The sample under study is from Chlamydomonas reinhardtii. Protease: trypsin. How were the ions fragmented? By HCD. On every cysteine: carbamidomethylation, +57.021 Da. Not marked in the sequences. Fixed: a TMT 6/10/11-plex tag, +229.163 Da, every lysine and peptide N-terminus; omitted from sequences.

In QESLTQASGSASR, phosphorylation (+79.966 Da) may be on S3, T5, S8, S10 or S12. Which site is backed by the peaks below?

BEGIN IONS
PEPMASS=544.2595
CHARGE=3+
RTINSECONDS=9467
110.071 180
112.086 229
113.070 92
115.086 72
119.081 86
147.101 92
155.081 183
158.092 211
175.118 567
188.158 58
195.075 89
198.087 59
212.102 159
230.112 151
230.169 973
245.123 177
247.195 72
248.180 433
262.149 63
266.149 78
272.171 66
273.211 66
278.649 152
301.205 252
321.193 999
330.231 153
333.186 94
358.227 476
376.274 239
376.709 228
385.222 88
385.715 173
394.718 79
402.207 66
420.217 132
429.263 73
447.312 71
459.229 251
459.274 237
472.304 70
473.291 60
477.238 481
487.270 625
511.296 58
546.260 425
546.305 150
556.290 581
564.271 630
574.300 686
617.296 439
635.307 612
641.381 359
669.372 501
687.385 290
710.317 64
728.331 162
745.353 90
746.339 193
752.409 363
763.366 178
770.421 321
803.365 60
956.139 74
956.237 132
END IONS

The peptide is QESLT[+79.9663]QASGSASR; the site is T5. b3 at 574.300 and b4 at 687.385 can be explained by T5 but not by S3. Supporting ion data: y6 at 564.271, y7 at 635.307 and y8 at 763.366. Fit: T5, not S8. y5 at 477.238, y6 at 564.271 and y7 at 635.307 will fit T5 but will not fit S10.

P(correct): 0.95
Identified fragments:
| m/z | ion |
|---|---|
| 175.118 | y1 |
| 262.149 | y2 |
| 333.186 | y3 |
| 420.217 | y4 |
| 477.238 | y5 |
| 564.271 | y6 |
| 635.307 | y7 |
| 763.366 | y8 |
| 358.227 | b1 |
| 487.270 | b2 |
| 574.300 | b3 |
| 687.385 | b4 |
| 158.092 | y1-NH3 |
| 245.123 | y2-NH3 |
| 402.207 | y4-H2O |
| 459.229 | y5-H2O |
| 546.260 | y6-H2O |
| 617.296 | y7-H2O |
| 745.353 | y8-H2O |
| 746.339 | y8-NH3 |
| 556.290 | b3-H2O |
| 669.372 | b4-H2O |
| 770.421 | b5-H3PO4 |
| 330.231 | a1 |
| 459.274 | a2 |
| 546.305 | a3 |
| 112.086 | imm(R-NH3) |
| 230.169 | tag ion |